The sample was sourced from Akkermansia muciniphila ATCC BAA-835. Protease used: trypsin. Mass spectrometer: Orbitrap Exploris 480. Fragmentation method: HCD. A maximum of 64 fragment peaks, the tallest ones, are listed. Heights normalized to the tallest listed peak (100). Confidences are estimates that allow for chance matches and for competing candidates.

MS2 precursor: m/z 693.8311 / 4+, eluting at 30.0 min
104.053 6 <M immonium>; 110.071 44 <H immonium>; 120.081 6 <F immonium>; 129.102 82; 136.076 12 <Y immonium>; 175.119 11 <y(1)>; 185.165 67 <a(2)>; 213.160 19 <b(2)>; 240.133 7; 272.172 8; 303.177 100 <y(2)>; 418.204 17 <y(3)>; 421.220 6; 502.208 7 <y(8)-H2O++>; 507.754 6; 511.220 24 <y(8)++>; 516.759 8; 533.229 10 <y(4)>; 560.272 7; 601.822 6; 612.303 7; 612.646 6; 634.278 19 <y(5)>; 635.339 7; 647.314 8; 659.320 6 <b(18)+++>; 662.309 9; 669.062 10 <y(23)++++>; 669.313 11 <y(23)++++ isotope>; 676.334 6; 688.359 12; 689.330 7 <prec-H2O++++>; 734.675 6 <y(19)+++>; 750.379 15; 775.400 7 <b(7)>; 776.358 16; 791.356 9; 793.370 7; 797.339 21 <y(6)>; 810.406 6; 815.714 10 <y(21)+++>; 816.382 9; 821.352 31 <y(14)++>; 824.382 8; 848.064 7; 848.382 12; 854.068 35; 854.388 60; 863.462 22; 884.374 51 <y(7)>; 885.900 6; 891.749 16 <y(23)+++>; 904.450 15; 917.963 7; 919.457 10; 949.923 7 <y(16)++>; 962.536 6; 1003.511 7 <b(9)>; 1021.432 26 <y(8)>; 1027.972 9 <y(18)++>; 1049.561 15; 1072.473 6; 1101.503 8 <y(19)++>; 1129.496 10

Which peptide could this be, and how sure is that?
1) VLDDKFGVEKGMMSTIHSYTN[Deamidated]DQR (prob. 0.99)